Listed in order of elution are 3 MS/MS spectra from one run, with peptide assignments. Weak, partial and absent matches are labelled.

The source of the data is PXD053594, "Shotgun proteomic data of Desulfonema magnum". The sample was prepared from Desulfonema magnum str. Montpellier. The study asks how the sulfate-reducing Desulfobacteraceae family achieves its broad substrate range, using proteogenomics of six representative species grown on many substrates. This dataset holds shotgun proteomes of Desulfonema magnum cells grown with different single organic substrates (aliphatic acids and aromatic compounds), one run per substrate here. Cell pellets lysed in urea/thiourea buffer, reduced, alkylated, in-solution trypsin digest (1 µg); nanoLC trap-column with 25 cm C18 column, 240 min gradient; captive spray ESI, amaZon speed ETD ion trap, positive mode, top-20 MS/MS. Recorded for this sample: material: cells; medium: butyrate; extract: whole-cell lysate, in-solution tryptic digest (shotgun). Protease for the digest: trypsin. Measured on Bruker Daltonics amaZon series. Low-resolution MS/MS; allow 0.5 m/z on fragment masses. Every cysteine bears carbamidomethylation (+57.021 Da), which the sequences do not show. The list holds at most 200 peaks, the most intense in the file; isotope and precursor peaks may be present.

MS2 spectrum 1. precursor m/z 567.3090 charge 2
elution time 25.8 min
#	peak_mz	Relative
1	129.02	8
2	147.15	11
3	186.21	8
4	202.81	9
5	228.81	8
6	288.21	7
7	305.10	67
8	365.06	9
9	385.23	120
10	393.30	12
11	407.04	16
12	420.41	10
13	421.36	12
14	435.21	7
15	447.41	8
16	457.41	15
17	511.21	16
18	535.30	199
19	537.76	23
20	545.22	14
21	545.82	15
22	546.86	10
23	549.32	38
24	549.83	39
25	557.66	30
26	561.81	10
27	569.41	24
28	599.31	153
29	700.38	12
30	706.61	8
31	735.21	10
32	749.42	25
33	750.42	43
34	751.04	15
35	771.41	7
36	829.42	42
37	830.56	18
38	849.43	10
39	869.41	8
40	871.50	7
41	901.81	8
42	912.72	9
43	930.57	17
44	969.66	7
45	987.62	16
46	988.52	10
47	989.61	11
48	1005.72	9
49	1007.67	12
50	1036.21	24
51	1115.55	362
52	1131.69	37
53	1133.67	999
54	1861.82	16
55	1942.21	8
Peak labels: nothing assigned
Top candidate: unidentified

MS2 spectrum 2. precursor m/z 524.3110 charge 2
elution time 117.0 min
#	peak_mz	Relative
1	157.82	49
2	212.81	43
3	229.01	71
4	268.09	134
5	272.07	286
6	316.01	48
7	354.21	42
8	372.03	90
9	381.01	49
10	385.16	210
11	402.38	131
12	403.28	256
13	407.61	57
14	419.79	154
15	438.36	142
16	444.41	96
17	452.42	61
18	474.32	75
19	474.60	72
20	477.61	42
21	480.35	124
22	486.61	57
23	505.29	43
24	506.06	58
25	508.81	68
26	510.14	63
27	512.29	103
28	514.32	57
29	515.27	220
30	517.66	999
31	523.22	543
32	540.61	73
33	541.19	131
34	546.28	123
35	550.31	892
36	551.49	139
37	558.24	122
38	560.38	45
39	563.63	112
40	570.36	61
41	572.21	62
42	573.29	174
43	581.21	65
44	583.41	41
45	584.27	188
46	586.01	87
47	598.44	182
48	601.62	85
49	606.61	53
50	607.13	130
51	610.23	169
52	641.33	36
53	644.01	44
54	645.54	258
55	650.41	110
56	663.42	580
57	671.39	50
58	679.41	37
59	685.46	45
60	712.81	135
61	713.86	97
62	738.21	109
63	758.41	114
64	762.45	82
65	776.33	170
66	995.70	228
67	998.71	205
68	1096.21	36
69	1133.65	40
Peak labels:
y2	272.07
y3	403.28
y4	550.31
y5	663.42
y6	762.45
y7++	438.36
b6	645.54
b7	776.33
b3-H2O	268.09
b5-H2O	480.35
b7-H2O	758.41
b4 or y3-H2O	385.16
precursor-H2O++	515.27
y4 iso1	551.49
Top candidate: ATLVIFMPR [0.98]
Backbone bonds with an ion: 6 of 8

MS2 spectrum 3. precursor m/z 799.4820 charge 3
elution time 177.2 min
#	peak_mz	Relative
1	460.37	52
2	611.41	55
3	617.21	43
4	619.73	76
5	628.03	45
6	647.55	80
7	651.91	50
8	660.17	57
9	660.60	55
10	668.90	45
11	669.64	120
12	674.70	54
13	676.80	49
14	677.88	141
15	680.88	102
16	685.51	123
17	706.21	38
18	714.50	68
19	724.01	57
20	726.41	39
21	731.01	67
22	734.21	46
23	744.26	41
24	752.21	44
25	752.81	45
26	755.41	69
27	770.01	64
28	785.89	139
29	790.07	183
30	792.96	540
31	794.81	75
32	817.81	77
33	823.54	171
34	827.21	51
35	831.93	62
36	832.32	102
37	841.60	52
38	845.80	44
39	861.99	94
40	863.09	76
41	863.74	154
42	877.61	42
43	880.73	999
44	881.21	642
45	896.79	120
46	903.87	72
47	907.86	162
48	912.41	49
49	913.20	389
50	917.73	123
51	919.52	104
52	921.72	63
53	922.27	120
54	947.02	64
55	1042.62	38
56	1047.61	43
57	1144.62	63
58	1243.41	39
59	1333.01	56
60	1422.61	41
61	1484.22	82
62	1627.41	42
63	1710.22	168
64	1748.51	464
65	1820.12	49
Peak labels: nothing assigned
Top candidate: no confident match